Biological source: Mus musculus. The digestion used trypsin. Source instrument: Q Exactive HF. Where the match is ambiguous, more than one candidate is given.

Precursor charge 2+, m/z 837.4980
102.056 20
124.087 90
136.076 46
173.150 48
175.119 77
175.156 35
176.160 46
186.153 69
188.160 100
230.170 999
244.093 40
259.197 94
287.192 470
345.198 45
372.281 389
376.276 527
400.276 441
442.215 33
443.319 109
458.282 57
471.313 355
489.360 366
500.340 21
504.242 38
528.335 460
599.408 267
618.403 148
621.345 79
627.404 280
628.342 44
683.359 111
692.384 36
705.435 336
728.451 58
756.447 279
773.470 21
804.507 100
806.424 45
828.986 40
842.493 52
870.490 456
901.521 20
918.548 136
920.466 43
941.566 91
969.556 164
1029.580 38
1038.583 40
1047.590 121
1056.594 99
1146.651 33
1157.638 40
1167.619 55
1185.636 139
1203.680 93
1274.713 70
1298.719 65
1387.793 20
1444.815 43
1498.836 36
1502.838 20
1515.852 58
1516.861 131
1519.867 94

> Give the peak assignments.
376.276 = y1 +K(+229.16), 489.360 = y2 +L, 618.403 = y3 +E, 705.435 = y4 +S, 804.507 = y5 +V, 918.548 = y6 +N, 1047.590 = y7 +E, 1146.651 = y8 +V, 1203.680 = y9 +G, 1274.713 = y10 +A, 1387.793 = y11 +L, 287.192 = b1 +(+229.16)-G, 400.276 = b2 +L, 471.313 = b3 +A, 528.335 = b4 +G, 627.404 = b5 +V, 756.447 = b6 +E, 870.490 = b7 +N, 969.556 = b8 +V, 1056.594 = b9 +S, 1185.636 = b10 +E, 1298.719 = b11 +L, 901.521 = y6-NH3, 1029.580 = y7-H2O, 1038.583 = b9-H2O, 1167.619 = b10-H2O, 259.197 = a1, 372.281 = a2, 443.319 = a3, 500.340 = a4, 599.408 = a5, 728.451 = a6, 842.493 = a7, 941.566 = a8, 1157.638 = a10, 828.986 = p-NH3++, 244.093 = int EN, 102.056 = imm. E, 230.170 = intact tag

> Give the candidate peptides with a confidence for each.
(+229.16)-GLAGVENVSELK(+229.16)
Match probability: 99%